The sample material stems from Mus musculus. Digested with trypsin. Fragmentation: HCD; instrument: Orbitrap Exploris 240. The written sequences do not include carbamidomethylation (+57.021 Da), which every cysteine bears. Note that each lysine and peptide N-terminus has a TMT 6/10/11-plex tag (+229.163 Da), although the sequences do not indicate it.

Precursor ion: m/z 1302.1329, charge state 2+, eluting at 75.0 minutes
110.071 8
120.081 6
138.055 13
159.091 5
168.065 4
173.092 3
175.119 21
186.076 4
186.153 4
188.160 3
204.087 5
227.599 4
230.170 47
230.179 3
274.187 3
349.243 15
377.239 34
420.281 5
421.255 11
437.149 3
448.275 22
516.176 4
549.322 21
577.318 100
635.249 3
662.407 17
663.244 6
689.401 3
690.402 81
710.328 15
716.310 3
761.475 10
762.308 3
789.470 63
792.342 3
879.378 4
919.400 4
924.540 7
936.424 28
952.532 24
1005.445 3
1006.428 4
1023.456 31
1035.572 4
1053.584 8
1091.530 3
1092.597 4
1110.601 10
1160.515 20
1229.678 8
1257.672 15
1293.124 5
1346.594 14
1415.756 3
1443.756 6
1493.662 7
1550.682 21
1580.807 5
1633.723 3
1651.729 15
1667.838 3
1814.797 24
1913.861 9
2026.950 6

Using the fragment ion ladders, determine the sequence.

Since the precursor at m/z 1302.1329 has charge 2+, its neutral mass is 2602.251 Da.

y ions: C-terminus first, starting mass water plus a proton (19.018):
y1 175.119: +156.101 = R
y2 274.187: +99.068 = V
y3 421.255: +147.068 = F
y5 710.328: +289.073 = possibly C(+57.02) + E (order not shown)
y7 936.424: +226.096 = possibly E + P (order not shown)
y8 1023.456: +87.032 = S
y9 1160.515: +137.059 = H
y10 1346.594: +186.079 = W
y11 1493.662: +147.068 = F
y12 1550.682: +57.020 = G
y13 1651.729: +101.047 = T
y14 1814.797: +163.068 = Y
y15 1913.861: +99.064 = V
y16 2026.950: +113.089 = L/I
Gap from the last y ion to MH+: 576.31 = a gap (residues unknown)

The b ions, taken from the N-terminus, build up from a proton (1.007):
b1 377.239: +376.232 = F with the terminal +229.16
b2 448.275: +71.036 = A
b3 577.318: +129.043 = E
b4 690.402: +113.084 = L/I
b5 789.470: +99.068 = V
b6 952.532: +163.062 = Y
b7 1053.584: +101.052 = T
b8 1110.601: +57.017 = G
b9 1257.672: +147.071 = F
b10 1443.756: +186.084 = W
b11 1580.807: +137.051 = H
b12 1667.838: +87.031 = S

These steps get as far as FAELVYTGFWHS(226.096 Da)(289.073 Da)FVR, leaving the gaps open. L is written for L/I.

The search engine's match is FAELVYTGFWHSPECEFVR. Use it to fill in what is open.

Gap 226.096 -> PE (226.095)
Gap 289.073 -> C[+57.0215]E (289.073)
Whole peptide: calculated 2602.252 Da, measured 2602.251.

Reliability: confident
Matched peaks:
- 175.119: y1
- 274.187: y2
- 421.255: y3
- 710.328: y5
- 936.424: y7
- 1023.456: y8
- 1160.515: y9
- 1346.594: y10
- 1493.662: y11
- 1550.682: y12
- 1651.729: y13
- 1814.797: y14
- 1913.861: y15
- 2026.950: y16
- 377.239: b1
- 448.275: b2
- 577.318: b3
- 690.402: b4
- 789.470: b5
- 952.532: b6
- 1053.584: b7
- 1110.601: b8
- 1257.672: b9
- 1443.756: b10
- 1580.807: b11
- 1667.838: b12
- 919.400: y7-NH3
- 1005.445: y8-H2O
- 1006.428: y8-NH3
- 1633.723: y13-H2O
- 1035.572: b7-H2O
- 1092.597: b8-H2O
- 349.243: a1
- 420.281: a2
- 549.322: a3
- 662.407: a4
- 761.475: a5
- 924.540: a6
- 1229.678: a9
- 1415.756: a10
- 1293.124: p-H2O++
- 437.149: int. CEF
- 516.176: int. PECE
- 663.244: int. PECEF
- 762.308: int. PECEFV
- 110.071: H immonium
- 120.081: F immonium
- 159.091: W immonium
- 230.170: tag ion